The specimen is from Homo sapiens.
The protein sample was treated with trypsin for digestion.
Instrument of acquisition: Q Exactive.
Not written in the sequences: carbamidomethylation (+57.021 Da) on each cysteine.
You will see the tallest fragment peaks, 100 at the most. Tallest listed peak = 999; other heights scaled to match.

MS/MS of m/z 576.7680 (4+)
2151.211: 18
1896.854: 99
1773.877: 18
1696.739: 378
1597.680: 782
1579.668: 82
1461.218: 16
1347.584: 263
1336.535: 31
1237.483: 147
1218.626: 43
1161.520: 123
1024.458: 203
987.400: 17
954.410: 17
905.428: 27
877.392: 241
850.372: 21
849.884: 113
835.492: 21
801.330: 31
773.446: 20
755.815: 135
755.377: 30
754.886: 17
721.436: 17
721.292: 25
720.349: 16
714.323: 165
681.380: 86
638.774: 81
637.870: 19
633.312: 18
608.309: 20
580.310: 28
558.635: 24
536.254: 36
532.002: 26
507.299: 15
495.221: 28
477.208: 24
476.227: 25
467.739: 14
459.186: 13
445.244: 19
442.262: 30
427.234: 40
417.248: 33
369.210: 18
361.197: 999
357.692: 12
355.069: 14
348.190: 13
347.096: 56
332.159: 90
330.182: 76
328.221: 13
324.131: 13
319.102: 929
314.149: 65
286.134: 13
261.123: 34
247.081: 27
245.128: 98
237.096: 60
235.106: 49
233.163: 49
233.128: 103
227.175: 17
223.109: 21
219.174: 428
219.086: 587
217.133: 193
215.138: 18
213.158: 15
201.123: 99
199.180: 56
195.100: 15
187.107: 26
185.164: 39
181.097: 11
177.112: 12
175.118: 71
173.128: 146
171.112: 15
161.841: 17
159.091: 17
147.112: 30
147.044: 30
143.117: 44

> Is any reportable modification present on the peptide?
No, nothing to report.

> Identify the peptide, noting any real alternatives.
YPFSIVSYADHFYHTDWR
Confidence: 0.99

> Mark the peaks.
  159.091 immonium W
  173.128 SI-CO internal
  175.118 y1
  185.164 IV-CO internal
  187.107 VS internal
  201.123 SI internal
  213.158 IV internal
  217.133 PF-CO internal
  233.128 a2
  235.106 FS internal
  245.128 PF internal
  261.123 b2
  314.149 PFS-H2O internal
  324.131 ADH internal
  330.182 FSI-H2O internal
  332.159 PFS internal
  348.190 FSI internal
  361.197 y2
  445.244 PFSI internal
  476.227 y3
  477.208 b4-H2O
  495.221 b4
  580.310 a5
  608.309 b5
  638.774 y9++
  714.323 y5
  755.815 y11++
  877.392 y6
  905.428 y14++
  1024.458 y7
  1161.520 y8
  1347.584 y10
  1579.668 y12-H2O
  1597.680 y12
  1696.739 y13
  1896.854 y15

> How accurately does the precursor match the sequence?
The error is -0.3 ppm, given a calculated m/z of 576.7682.

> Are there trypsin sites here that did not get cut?
None were missed.

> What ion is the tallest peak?
Peak m/z 361.197 -> y2: the last 2 residues (WR), charge 1+.

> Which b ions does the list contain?
b2, b4 and b5.